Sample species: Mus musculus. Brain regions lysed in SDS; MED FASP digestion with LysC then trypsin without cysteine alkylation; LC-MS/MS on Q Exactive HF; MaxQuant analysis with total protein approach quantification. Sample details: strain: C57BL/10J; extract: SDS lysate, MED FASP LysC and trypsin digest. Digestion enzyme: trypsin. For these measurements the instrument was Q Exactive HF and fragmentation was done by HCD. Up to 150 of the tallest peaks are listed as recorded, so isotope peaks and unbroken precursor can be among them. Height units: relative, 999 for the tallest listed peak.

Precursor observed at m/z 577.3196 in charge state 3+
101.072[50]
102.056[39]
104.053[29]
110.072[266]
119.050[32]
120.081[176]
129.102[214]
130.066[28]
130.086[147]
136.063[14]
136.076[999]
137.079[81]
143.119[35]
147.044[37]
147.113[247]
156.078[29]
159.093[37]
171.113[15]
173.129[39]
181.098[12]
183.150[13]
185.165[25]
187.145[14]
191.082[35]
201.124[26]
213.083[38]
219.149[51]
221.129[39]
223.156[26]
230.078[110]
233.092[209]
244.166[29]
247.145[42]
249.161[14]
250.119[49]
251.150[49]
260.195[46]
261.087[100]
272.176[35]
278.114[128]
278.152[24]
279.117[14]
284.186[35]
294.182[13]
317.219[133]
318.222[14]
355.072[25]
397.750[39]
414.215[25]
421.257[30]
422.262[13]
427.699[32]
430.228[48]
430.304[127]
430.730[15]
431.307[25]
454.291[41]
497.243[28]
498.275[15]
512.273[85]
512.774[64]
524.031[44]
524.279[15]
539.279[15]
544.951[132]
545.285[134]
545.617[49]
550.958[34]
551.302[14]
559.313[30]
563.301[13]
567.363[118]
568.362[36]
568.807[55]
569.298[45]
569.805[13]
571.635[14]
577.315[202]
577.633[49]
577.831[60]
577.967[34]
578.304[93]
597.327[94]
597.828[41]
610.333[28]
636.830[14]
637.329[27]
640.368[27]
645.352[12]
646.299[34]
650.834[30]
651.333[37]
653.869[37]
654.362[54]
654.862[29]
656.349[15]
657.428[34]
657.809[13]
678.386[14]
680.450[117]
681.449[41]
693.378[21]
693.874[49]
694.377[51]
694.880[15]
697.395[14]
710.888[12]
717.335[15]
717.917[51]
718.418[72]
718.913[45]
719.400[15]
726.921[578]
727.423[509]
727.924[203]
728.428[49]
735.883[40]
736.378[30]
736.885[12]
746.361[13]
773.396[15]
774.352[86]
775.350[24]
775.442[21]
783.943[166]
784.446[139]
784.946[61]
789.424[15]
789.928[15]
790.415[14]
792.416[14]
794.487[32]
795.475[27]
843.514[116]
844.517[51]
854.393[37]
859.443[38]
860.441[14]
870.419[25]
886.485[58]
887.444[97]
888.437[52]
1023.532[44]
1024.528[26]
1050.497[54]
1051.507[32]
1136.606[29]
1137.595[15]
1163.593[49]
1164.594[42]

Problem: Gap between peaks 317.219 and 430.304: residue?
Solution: Spacing 113.085 -> leucine or isoleucine (L/I), residue mass 113.084.

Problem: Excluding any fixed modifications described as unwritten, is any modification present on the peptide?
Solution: None to report.

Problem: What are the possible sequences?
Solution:
  YNPRDQLYLHIGLK (0.99)

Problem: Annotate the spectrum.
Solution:
101.072  Imm-Q
110.072  Imm-H
129.102  y1-H2O
130.086  y1-NH3
136.076  Imm-Y
137.079  Imm-Y M+1
143.119  internal IG-CO
147.113  y1
171.113  internal IG
223.156  internal LH-CO
250.119  a2
251.150  internal LH
260.195  y2
261.087  b2-NH3
278.114  b2
279.117  b2 M+1
284.186  y5 2+
317.219  y3
318.222  y3 M+1
414.215  internal YLH
421.257  internal LHIG
422.262  internal LHIG M+1
430.304  y4
431.307  y4 M+1
567.363  y5
568.362  y5 M+1
571.635  p-NH3 3+
577.315  p 3+
610.333  internal PRDQL
646.299  b5
650.834  b10 2+
651.333  b10 2+ M+1
678.386  y11 2+
680.450  y6
681.449  y6 M+1
717.917  y12-H2O 2+
718.418  y12-NH3 2+
726.921  y12 2+
727.423  y12 2+ M+1
727.924  y12 2+ M+2
728.428  y12 2+ M+3
735.883  b12 2+
746.361  a6
773.396  internal PRDQLY
774.352  b6
775.350  b6 M+1
775.442  y13-NH3 2+
783.943  y13 2+
784.446  y13 2+ M+1
784.946  y13 2+ M+2
792.416  b13 2+
843.514  y7
844.517  y7 M+1
859.443  a7
860.441  a7 M+1
870.419  b7-NH3
887.444  b7
1050.497  b8
1051.507  b8 M+1
1163.593  b9
1164.594  b9 M+1

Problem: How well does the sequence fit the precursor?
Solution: Against the calculated m/z of 577.3177, the error is +3.4 ppm.

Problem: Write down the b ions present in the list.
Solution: b2, b5, b6, b7, b8, b9, b10, b12 and b13.

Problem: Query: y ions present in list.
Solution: y1, y2, y3, y4, y5, y6, y7, y11, y12 and y13.